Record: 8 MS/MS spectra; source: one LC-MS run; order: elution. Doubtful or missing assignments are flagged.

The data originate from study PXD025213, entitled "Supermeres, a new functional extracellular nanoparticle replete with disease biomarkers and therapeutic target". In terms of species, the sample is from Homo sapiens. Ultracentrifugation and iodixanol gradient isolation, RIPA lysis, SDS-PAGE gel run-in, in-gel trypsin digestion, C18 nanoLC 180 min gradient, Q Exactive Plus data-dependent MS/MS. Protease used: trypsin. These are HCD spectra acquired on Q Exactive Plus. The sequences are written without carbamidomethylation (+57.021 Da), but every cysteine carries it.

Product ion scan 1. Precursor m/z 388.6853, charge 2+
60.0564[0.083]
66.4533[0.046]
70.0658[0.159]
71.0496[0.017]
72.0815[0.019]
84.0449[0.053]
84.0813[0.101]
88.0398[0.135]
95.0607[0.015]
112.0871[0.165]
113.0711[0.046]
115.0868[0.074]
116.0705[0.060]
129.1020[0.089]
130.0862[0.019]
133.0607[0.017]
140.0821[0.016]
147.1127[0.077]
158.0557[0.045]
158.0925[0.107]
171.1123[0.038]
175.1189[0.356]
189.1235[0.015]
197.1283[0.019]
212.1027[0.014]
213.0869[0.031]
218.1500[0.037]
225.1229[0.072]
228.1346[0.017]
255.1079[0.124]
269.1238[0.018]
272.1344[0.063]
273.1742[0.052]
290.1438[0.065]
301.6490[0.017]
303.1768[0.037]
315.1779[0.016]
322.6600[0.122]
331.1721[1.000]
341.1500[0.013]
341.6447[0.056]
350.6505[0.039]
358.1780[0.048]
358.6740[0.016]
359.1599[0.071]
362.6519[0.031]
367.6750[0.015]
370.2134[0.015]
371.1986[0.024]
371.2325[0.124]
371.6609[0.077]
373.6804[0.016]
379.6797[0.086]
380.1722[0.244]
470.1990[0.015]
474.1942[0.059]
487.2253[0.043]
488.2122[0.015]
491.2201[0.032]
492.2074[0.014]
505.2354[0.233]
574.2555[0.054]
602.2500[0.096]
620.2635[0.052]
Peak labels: nothing assigned
Best candidate: unidentified

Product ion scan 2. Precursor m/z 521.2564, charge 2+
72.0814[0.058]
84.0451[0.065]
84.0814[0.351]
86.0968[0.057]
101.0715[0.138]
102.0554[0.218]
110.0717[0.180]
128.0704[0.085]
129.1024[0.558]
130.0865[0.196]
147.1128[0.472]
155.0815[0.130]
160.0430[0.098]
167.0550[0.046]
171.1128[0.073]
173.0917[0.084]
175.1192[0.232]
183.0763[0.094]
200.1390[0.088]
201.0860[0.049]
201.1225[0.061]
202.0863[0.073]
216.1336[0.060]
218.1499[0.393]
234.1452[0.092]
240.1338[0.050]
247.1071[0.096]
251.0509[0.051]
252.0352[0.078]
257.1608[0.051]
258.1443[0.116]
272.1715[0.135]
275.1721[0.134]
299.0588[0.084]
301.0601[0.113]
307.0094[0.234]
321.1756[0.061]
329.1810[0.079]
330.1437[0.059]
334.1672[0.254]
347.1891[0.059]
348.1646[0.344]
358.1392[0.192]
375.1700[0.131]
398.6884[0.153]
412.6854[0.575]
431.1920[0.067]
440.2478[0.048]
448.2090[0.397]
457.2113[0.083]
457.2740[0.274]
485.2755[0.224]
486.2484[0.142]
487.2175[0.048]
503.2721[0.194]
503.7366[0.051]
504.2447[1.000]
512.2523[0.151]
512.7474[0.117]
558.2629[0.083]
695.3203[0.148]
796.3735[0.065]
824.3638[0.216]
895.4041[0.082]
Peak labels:
* 147.1128 = y(1) +K
* 218.1499 = y(2) +A
* 347.1891 = y(3) +E
* 457.2113 = b(4)
* 558.2629 = b(5) +T
* 695.3203 = b(6) +H
* 348.1646 = b(6)^2
* 824.3638 = b(7) +E
* 412.6854 = b(7)^2
* 895.4041 = b(8) +A
* 448.2090 = b(8)^2
* 129.1024 = y(1)-18
* 130.0865 = y(1)-17
* 200.1390 = y(2)-18
* 201.1225 = y(2)-17
* 329.1810 = y(3)-18
* 796.3735 = a(7)
* 512.2523 = parent-18^2
* 512.7474 = parent-17^2
* 84.0451 = immonium E-18
* 84.0814 = immonium K-17
* 101.0715 = immonium Q
* 102.0554 = immonium E
* 110.0717 = immonium H
Best candidate: GRDQTHEAK (prob. 99%)

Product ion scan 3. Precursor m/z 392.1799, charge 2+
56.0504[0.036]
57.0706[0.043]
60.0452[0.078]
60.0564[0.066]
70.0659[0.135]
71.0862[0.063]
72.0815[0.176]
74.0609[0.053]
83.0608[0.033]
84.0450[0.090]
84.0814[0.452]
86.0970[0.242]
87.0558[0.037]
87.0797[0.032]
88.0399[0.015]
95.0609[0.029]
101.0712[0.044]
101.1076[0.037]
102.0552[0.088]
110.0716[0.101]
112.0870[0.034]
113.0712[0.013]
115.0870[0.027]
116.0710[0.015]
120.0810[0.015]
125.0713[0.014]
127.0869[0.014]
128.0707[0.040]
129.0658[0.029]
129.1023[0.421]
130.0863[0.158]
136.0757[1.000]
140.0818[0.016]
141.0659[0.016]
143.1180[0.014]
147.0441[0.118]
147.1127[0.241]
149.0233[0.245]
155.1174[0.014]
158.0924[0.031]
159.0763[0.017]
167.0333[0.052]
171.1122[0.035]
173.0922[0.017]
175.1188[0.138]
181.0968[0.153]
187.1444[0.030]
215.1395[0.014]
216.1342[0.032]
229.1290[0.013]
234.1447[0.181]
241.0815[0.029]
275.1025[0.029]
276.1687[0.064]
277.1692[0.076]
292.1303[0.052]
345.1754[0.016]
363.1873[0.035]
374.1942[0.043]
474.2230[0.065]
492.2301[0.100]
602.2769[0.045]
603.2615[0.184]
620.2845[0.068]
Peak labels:
* 147.1127 = y(1) +K
* 234.1447 = y(2) +S
* 363.1873 = y(3) +E
* 492.2301 = y(4) +E
* 292.1303 = b(3) +SFG
* 129.1023 = y(1)-18
* 130.0863 = y(1)-17
* 216.1342 = y(2)-18
* 345.1754 = y(3)-18
* 474.2230 = y(4)-18
* 60.0452 = a(1)
* 84.0450 = immonium E-18
* 84.0814 = immonium K-17
* 101.1076 = immonium K
* 102.0552 = immonium E
* 120.0810 = immonium F
Best candidate: SFGEESK (prob. 95%)

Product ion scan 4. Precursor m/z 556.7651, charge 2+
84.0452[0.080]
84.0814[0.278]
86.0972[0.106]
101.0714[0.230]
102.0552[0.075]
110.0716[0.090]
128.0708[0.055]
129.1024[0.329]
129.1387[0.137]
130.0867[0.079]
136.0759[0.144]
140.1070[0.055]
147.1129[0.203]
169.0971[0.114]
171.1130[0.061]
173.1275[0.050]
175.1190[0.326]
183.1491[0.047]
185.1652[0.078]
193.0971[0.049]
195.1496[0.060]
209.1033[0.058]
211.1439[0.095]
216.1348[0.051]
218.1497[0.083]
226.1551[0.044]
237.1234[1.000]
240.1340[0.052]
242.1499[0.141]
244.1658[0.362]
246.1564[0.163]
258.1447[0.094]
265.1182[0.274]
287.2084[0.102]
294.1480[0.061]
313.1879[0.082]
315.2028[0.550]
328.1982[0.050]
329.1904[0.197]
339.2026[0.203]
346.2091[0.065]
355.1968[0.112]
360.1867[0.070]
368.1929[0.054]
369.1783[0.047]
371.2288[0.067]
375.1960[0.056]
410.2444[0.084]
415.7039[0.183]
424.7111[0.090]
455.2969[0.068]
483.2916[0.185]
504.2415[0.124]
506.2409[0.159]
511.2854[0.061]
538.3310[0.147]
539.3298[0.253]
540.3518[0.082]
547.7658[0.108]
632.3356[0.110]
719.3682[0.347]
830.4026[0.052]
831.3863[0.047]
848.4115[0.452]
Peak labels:
* 175.1190 = y(1) +R
* 246.1564 = y(2) +A
* 375.1960 = y(3) +E
* 504.2415 = y(4) +E
* 632.3356 = y(5) +K
* 719.3682 = y(6) +S
* 360.1867 = y(6)^2
* 848.4115 = y(7) +E
* 424.7111 = y(7)^2
* 506.2409 = y(8)^2 +Y
* 265.1182 = b(2) +TY
* 830.4026 = y(7)-18
* 831.3863 = y(7)-17
* 415.7039 = y(7)-18^2
* 237.1234 = a(2)
* 84.0452 = immonium E-18
* 84.0814 = immonium K-17
* 102.0552 = immonium E
* 136.0759 = immonium Y
Best candidate: TYESKEEAR (prob. 99%)

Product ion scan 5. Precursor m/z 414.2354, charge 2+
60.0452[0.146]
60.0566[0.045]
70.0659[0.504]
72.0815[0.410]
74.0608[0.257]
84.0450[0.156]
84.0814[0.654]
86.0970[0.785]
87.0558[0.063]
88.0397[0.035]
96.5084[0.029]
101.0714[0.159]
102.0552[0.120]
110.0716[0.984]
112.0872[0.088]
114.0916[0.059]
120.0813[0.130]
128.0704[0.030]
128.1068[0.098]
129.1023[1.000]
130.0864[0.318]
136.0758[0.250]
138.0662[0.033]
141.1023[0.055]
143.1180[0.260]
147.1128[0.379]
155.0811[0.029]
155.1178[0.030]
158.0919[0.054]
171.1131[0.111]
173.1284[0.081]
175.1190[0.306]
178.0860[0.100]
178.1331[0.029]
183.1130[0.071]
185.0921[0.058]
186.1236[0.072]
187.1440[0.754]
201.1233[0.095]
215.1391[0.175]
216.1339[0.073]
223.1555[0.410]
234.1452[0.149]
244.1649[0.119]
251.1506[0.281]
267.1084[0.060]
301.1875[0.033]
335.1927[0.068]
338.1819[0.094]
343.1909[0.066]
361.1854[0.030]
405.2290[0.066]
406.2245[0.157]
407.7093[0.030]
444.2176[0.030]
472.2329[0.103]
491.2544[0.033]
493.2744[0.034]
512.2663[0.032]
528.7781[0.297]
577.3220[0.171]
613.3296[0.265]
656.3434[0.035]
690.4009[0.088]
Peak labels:
* 147.1128 = y(1) +K
* 234.1452 = y(2) +S
* 335.1927 = y(3) +T
* 577.3220 = y(5) +LE
* 690.4009 = y(6) +I
* 251.1506 = b(2) +HI
* 493.2744 = b(4) +LE
* 129.1023 = y(1)-18
* 130.0864 = y(1)-17
* 216.1339 = y(2)-18
* 223.1555 = a(2)
* 405.2290 = parent-18^2
* 60.0452 = immonium S
* 74.0608 = immonium T
* 84.0450 = immonium E-18
* 84.0814 = immonium K-17
* 86.0970 = immonium L/I
* 102.0552 = immonium E
* 110.0716 = immonium H
Best candidate: HILETSK (prob. 99%)

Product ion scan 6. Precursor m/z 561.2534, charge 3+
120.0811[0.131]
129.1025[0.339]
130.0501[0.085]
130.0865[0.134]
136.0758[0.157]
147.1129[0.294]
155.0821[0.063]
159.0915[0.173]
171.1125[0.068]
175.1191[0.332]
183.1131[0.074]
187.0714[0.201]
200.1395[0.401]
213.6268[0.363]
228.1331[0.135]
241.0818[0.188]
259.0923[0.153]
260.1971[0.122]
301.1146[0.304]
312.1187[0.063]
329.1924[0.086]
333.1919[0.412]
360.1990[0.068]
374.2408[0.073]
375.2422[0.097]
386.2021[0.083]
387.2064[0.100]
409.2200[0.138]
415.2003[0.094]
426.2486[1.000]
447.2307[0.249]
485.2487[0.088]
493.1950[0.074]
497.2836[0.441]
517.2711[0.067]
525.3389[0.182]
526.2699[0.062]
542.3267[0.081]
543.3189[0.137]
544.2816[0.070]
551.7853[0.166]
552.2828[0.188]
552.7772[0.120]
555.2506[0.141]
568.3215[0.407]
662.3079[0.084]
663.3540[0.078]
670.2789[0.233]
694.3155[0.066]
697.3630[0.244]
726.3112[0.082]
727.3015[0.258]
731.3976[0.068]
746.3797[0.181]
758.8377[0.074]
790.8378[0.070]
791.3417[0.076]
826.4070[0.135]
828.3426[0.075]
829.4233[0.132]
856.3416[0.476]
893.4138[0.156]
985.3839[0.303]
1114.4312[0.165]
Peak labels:
* 175.1191 = y(1) +R
* 329.1924 = y(3) +GP
* 426.2486 = y(4) +P
* 213.6268 = y(4)^2
* 497.2836 = y(5) +A
* 568.3215 = y(6) +A
* 697.3630 = y(7) +E
* 826.4070 = y(8) +E
* 555.2506 = b(5)
* 670.2789 = b(6) +D
* 727.3015 = b(7) +G
* 856.3416 = b(8) +E
* 985.3839 = b(9) +E
* 493.1950 = b(9)^2
* 1114.4312 = b(10) +E
* 409.2200 = y(4)-17
* 155.0821 = GP internal
* 187.0714 = GE internal
* 241.0818 = EE-18 internal
* 259.0923 = EE internal
Best candidate: RGPDEDGEEEAAPGPR (prob. 99%)

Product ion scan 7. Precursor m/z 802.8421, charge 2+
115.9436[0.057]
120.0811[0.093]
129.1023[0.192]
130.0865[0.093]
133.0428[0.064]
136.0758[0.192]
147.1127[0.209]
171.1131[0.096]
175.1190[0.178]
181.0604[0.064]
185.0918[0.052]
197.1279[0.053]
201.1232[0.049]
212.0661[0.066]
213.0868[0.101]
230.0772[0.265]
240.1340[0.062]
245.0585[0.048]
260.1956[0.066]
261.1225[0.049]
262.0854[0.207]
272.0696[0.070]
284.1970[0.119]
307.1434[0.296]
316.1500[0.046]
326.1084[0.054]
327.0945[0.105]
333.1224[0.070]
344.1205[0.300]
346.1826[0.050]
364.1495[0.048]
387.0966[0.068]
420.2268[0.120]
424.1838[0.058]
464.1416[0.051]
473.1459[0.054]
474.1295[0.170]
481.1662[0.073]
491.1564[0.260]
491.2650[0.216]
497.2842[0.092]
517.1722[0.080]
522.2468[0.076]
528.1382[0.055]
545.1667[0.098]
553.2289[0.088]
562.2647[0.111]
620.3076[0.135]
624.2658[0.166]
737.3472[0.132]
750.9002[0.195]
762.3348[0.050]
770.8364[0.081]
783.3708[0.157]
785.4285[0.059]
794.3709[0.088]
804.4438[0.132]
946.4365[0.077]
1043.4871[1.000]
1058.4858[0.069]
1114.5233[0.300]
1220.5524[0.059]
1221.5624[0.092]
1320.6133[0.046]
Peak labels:
* 147.1127 = y(1) +K
* 307.1434 = y(2) +C
* 420.2268 = y(3) +L
* 491.2650 = y(4) +A
* 620.3076 = y(5) +E
* 783.3708 = y(6) +Y
* 946.4365 = y(7) +Y
* 1043.4871 = y(8) +P
* 522.2468 = y(8)^2
* 1114.5233 = y(9) +A
* 230.0772 = b(2) +DN
* 344.1205 = b(3) +N
* 491.1564 = b(4) +M(ox)
* 129.1023 = y(1)-18
* 130.0865 = y(1)-17
* 212.0661 = b(2)-18
* 326.1084 = b(3)-18
* 327.0945 = b(3)-17
* 473.1459 = b(4)-18
* 474.1295 = b(4)-17
* 545.1667 = b(5)-17
* 770.8364 = parent-64^2
* 261.1225 = PY internal
* 262.0854 = NM(ox) internal
* 333.1224 = NM(ox)A internal
* 364.1495 = YEA internal
* 424.1838 = PYY internal
* 553.2289 = PYYE internal
* 624.2658 = PYYEA internal
* 737.3472 = PYYEAL internal
* 133.0428 = immonium C(cam)
* 136.0758 = immonium Y
Best candidate: DNNM(ox)APYYEALCK (prob. 99%)

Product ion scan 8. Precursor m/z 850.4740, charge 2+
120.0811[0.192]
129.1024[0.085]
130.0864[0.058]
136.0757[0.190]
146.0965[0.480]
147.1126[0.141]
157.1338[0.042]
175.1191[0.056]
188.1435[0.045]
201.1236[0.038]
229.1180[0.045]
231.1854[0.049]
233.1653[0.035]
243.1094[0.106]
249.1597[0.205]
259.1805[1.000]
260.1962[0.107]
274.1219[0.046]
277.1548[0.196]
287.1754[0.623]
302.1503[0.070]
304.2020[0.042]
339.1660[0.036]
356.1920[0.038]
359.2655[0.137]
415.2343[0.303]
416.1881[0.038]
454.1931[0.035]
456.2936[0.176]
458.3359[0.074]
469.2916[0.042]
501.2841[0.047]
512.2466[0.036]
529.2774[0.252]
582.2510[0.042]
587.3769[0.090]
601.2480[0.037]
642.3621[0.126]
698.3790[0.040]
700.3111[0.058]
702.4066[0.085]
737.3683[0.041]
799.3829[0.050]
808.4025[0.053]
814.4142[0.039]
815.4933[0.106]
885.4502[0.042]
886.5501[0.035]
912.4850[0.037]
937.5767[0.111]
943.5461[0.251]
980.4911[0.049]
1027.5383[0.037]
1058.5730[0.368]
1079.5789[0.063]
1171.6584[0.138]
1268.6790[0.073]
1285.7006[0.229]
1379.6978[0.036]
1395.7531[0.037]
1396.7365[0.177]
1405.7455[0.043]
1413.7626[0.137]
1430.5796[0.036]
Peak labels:
* 147.1126 = y(1) +K
* 415.2343 = y(4) +PGN
* 529.2774 = y(5) +N
* 642.3621 = y(6) +L
* 1058.5730 = b(9)
* 1171.6584 = b(10) +L
* 1285.7006 = b(11) +N
* 129.1024 = y(1)-18
* 130.0864 = y(1)-17
* 512.2466 = y(5)-17
* 339.1660 = b(3)-18
* 1268.6790 = b(11)-17
* 136.0757 = immonium Y
Best candidate: LNEPLKYSILNPGNK (prob. 90%)